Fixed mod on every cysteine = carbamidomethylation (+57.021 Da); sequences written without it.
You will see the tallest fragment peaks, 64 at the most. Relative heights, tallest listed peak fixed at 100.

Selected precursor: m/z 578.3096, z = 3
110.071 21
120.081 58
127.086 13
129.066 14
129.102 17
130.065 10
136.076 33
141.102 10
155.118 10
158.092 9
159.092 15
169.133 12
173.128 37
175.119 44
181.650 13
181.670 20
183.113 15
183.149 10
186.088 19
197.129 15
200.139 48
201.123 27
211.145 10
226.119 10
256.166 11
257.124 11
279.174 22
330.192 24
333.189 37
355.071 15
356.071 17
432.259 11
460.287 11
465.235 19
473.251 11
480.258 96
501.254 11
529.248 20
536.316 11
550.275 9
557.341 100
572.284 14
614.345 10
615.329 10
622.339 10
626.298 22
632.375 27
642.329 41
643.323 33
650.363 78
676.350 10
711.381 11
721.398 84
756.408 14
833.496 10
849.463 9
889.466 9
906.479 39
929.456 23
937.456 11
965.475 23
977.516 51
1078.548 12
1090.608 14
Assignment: AALSNWIAGQAAVFGTR [confident, 99%]
Mods: none
Share of listed intensity explained: 51%
Cleavages seen: 10 of 16
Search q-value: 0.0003
Source protein: Putative oxidoreductase Rv1856c (Rv1856c, P9WGQ1)
Residues: 145-161
Measured neutral mass: 1731.907 Da
What each peak is: 175.119: y(1); 333.189: y(3); 480.258: y(4); 650.363: y(6); 721.398: y(7); 849.463: y(8); 906.479: y(9); 977.516: y(10); 1090.608: y(11); 256.166: b(3); 643.323: b(6); 756.408: b(7); 158.092: y(1)-17; 889.466: y(9)-17; 626.298: b(6)-17; 615.329: a(6); 129.066: internal-AG; 173.128: internal-LS-28; 183.113: internal-LS-18; 186.088: internal-GQ; 201.123: internal-LS; 257.124: internal-AGQ; 120.081: imm F; 159.092: imm W

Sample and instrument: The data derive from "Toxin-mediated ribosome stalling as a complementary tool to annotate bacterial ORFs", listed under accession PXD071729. organism=Mycobacterium tuberculosis H37Rv. Cleaved with trypsin. Data were collected on Orbitrap Eclipse.